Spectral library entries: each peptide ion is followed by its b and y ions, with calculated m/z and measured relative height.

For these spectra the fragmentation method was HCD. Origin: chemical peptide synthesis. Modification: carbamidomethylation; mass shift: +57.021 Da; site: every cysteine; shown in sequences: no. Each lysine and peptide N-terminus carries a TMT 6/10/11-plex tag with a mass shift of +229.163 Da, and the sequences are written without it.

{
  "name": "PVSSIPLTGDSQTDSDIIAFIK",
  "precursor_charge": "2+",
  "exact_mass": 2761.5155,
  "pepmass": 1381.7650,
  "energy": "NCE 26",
  "peaks": {"713.44": [100, "b5"], "376.28": [26, "y1"], "1196.67": [22, "b10"], "707.47": [18, "y4"], "1135.69": [17, "y8"], "600.36": [15, "b4"], "636.43": [15, "y3"], "933.63": [12, "y6"], "1566.86": [12, "y12"], "426.29": [10, "b2"], "489.36": [10, "y2"], "1024.62": [9, "b8"], "1025.55": [9, "y17^2+"], "923.58": [8, "b7"], "513.32": [6, "b3"], "820.55": [6, "y5"], "1627.84": [4, "b14"], "1250.72": [3, "y9"], "1738.91": [3, "y14"]}
}

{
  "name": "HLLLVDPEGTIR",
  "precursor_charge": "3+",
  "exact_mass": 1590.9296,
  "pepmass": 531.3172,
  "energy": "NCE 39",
  "peaks": {"672.37": [100, "y6"], "480.31": [81, "b2"], "593.40": [76, "b3"], "367.23": [55, "b1"], "446.27": [35, "y4"], "706.48": [24, "b4"], "336.69": [22, "y6^2+"], "297.20": [20, "b3^2+"], "575.31": [20, "y5"], "175.12": [14, "y1"], "787.39": [12, "y7"], "240.66": [11, "b2^2+"], "353.74": [9, "b4^2+"], "886.46": [5, "y8"], "920.58": [4, "b6"], "184.12": [2, "b1^2+"], "288.20": [2, "y2"], "389.25": [2, "y3"], "460.79": [2, "b6^2+"], "805.55": [2, "b5"], "999.55": [2, "y9"]}
}

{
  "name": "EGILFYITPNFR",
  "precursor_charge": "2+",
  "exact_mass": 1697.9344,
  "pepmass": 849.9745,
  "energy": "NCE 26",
  "peaks": {"529.32": [100, "b3"], "642.40": [84, "b4"], "1170.63": [82, "y9"], "1166.67": [76, "b8"], "1057.55": [73, "y8"], "789.47": [68, "b5"], "359.21": [67, "b1"], "910.48": [57, "y7"], "952.53": [54, "b6"], "1065.62": [53, "b7"], "1340.74": [53, "y11"], "533.28": [43, "y4"], "634.33": [41, "y5"], "747.41": [35, "y6"], "175.12": [31, "y1"], "416.23": [26, "b2"], "1524.83": [15, "b11"], "1283.71": [11, "y10"], "1377.76": [9, "b10"], "322.19": [5, "y2"]}
}

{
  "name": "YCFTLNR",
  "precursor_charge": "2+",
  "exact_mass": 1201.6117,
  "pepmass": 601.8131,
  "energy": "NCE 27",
  "peaks": {"175.12": [100, "y1"], "801.38": [47, "b4"], "1028.51": [47, "b6"], "914.46": [42, "b5"], "810.39": [38, "y6"], "393.23": [37, "b1"], "700.33": [20, "b3"], "553.26": [18, "b2"], "650.36": [16, "y5"], "503.29": [9, "y4"], "402.25": [8, "y3"], "289.16": [6, "y2"]}
}

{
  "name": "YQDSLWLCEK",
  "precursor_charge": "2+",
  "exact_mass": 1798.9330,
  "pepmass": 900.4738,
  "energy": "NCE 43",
  "peaks": {"636.32": [100, "b3"], "723.35": [62, "b4"], "393.23": [59, "b1"], "376.28": [57, "y1"], "836.44": [37, "b5"], "665.35": [36, "y3"], "521.29": [24, "b2"], "778.43": [22, "y4"], "505.32": [20, "y2"], "1022.51": [13, "b6"], "964.51": [11, "y5"], "1135.60": [4, "b7"], "1164.63": [4, "y7"], "539.30": [3, "y6^2+"], "1077.60": [2, "y6"], "1279.66": [1, "y8"]}
}

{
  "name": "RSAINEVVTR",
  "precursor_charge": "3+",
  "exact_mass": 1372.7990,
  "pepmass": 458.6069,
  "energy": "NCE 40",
  "peaks": {"450.76": [100, "b6^2+"], "175.12": [83, "y1"], "375.24": [49, "y3"], "451.26": [47, "y8^2+"], "474.30": [39, "y4"], "500.29": [38, "b7^2+"], "717.39": [28, "y6"], "386.24": [25, "b5^2+"], "603.35": [23, "y5"], "276.17": [20, "y2"], "600.35": [16, "b9^2+"], "900.51": [16, "b6"], "193.64": [15, "b1^2+"], "272.67": [14, "b3^2+"], "549.83": [11, "b8^2+"], "237.16": [10, "b2^2+"], "544.34": [9, "b3"], "901.51": [9, "y8"], "657.42": [6, "b4"], "771.47": [6, "b5"], "237.66": [5, "y4^2+"], "329.22": [5, "b4^2+"], "999.58": [5, "b7"], "473.30": [3, "b2"], "830.47": [2, "y7"], "988.54": [2, "y9"]}
}

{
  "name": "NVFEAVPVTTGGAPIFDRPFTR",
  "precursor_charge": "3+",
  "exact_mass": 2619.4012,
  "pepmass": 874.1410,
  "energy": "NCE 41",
  "peaks": {"790.43": [100, "b5"], "719.39": [79, "b4"], "889.50": [49, "b6"], "344.21": [43, "b1"], "520.29": [38, "y4"], "175.12": [32, "y1"], "338.70": [30, "y5^2+"], "443.28": [29, "b2"], "590.35": [27, "b3"], "791.42": [22, "y6"], "676.39": [21, "y5"], "866.46": [18, "y16^2+"], "574.81": [9, "y9^2+"], "1089.57": [5, "y20^2+"], "768.40": [4, "y14^2+"], "276.17": [3, "y2"], "610.33": [3, "y10^2+"], "717.88": [3, "y13^2+"], "951.52": [3, "y18^2+"], "1148.62": [3, "y9"], "396.21": [2, "y6^2+"], "638.84": [2, "y11^2+"], "667.35": [2, "y12^2+"], "916.00": [2, "y17^2+"], "1085.62": [2, "b8"], "1139.10": [2, "y21^2+"], "1434.75": [2, "y13"], "1535.80": [2, "y14"], "260.65": [1, "y4^2+"], "469.75": [1, "y7^2+"], "817.94": [1, "y15^2+"], "986.55": [1, "b7"], "1276.68": [1, "y11"], "1333.70": [1, "y12"], "1731.92": [1, "y16"]}
}

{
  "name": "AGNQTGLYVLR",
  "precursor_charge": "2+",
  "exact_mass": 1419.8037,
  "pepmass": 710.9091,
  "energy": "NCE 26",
  "peaks": {"175.12": [100, "y1"], "871.48": [61, "b7"], "1246.70": [60, "b10"], "1120.61": [49, "y10"], "1133.62": [48, "b9"], "1034.55": [42, "b8"], "301.21": [40, "b1"], "758.40": [22, "b6"], "701.38": [20, "b5"], "821.49": [19, "y7"], "600.33": [18, "b4"], "720.44": [16, "y6"], "358.23": [14, "b2"], "472.27": [14, "b3"], "1063.59": [11, "y9"], "288.20": [10, "y2"], "949.55": [10, "y8"], "550.33": [7, "y4"], "387.27": [6, "y3"]}
}

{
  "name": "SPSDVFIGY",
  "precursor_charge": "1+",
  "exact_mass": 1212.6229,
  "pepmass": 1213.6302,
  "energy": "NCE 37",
  "peaks": {"616.31": [100, "b4"], "715.38": [25, "b5"], "317.20": [22, "b1"], "862.45": [18, "b6"], "501.29": [3, "b3"], "975.53": [2, "b7"]}
}